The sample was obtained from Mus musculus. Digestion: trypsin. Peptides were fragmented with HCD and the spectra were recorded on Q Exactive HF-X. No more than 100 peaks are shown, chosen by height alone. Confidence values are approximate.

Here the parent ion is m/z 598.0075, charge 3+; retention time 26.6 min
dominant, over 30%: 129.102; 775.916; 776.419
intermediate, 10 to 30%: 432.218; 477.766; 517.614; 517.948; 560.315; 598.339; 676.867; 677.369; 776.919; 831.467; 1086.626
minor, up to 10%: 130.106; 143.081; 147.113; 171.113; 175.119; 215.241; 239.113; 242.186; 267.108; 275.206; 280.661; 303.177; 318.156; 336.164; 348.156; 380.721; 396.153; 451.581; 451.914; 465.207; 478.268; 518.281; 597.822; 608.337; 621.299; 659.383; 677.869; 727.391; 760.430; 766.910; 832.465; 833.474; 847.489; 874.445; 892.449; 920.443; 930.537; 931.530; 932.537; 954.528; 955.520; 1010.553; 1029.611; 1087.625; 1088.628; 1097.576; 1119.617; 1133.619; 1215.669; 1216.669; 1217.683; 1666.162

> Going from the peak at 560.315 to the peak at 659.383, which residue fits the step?
It works out to 99.068, which fits valine (V) (residue mass 99.068).

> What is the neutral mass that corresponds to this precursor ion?
1791.001 Da, where the mass equals 3 times (m/z − 1.00728).

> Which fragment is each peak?
775.916: y(15)^2, 776.419: y(15)^2 M+1, 517.614: y(15)^3, 517.948: y(15)^3 M+1, 560.315: y(5), 676.867: y(13)^2, 776.919: y(15)^2 M+2, 831.467: y(8), 432.218: y(4), 1086.626: y(11), 677.369: y(13)^2 M+1, 242.186: b(2), 930.537: y(9), 518.281: y(15)^3 M+2, 760.430: y(7), 621.299: int(PTHEGV), 659.383: y(6), 727.391: y(14)^2, 1087.625: y(11) M+1, 303.177: y(3), 267.108: int(HE), 1215.669: y(12), 465.207: int(PTHE), 608.337: y(12)^2, 832.465: y(8) M+1, 766.910: y(15)-H2O^2, 677.869: y(13)^2 M+2, 175.119: y(1), 239.113: int(TH), 1216.669: y(12) M+1, 171.113: int(VA), 336.164: int(PTH), 280.661: y(5)^2, 318.156: int(PTH-H2O), 1088.628: y(11) M+2, 380.721: y(7)^2, 833.474: y(8) M+2, 1217.683: y(12) M+2, 1029.611: y(10)

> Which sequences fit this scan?
* LKPTHEGVVATVKEAGR (99%)